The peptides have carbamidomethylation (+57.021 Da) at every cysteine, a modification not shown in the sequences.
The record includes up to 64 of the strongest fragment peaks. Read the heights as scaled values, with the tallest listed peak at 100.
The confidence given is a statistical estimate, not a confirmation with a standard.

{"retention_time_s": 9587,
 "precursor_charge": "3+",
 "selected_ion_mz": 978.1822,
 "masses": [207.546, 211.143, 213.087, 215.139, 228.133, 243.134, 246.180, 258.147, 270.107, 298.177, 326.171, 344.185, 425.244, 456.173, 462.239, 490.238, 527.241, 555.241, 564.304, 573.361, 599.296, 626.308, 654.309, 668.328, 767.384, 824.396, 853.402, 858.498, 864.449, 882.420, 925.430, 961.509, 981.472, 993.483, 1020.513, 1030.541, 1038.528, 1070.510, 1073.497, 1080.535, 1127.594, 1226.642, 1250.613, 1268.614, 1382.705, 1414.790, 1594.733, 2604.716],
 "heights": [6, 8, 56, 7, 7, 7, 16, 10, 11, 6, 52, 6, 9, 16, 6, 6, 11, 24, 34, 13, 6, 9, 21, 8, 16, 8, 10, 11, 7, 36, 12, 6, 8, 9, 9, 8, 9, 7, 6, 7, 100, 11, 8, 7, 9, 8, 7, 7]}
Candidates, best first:
1. AWGPPDSLTLETLPDLVPGDGEVVIDVK: 0.90
PTMs: none
Chemical formula: C133H210N30O44
Theoretical neutral mass: 2931.5117 Da
Matched intensity: 52%
Backbone bonds with an ion: 10 of 27
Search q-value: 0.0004
Source protein: NADPH:quinone oxidoreductase (Rmet_2119, Q1LLH8)
Position in protein: 45-72
Protein's organism: Cupriavidus metallidurans
Measured neutral mass: 2931.525 Da
Order not fixed by the main ion series: A1-L8, E11-T12, L13-L16, G19-D20, G21-V23, V24-D26, V27-K28
Annotation:
246.180: y2+
270.107: internal PGD
326.171: internal LPD
344.185: y3-NH3+
456.173: internal PGDGE
555.241: internal PGDGEV
564.304: y11++
573.361: y5+
824.396: b8+
858.498: y8+
925.430: b9+
1020.513: b10-H2O+
1030.541: y10+
1038.528: b10+
1127.594: y11+
1226.642: y12+
1250.613: b12-H2O+
1268.614: b12+

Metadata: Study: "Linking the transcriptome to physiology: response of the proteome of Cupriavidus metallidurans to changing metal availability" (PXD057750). The biological material was derived from Cupriavidus metallidurans CH34. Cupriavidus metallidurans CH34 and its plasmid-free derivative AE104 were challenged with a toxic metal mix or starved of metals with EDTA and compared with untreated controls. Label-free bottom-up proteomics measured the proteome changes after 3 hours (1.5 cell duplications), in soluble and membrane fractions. Conditions of this sample: medium: Tris-buffered mineral salt medium with sodium gluconate. The peptides come from proteins digested with trypsin. Mass spectrometer Orbitrap Exploris 480, fragmentation HCD.